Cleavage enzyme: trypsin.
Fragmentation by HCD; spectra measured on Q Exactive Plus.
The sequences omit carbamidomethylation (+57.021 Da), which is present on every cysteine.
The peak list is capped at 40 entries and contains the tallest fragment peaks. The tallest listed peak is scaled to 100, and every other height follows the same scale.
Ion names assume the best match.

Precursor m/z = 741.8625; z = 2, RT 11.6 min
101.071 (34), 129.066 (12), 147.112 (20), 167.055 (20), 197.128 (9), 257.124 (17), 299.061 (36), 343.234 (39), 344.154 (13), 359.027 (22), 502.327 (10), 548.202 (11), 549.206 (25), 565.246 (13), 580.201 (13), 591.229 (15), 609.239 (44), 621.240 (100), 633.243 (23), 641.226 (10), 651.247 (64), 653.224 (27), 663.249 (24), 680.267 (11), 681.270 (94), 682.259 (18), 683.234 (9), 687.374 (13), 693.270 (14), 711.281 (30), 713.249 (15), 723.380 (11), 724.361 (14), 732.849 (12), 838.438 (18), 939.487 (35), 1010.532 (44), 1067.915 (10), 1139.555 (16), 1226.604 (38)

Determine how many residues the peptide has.
A total of 14 residues.

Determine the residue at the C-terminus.
Lysine (K).

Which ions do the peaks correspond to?
| m/z | ion |
|---|---|
| 147.112 | y1 |
| 343.234 | y3 |
| 838.438 | y7 |
| 939.487 | y8 |
| 1010.532 | y9 |
| 1139.555 | y10 |
| 1226.604 | y11 |
| 129.066 | b2 |
| 257.124 | b3 |
| 344.154 | b4 |
| 101.071 | a2 |
| 732.849 | precursor-18^2 |

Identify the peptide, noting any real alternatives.
AGQSEATTEQHPVK
Chance of being right: 99%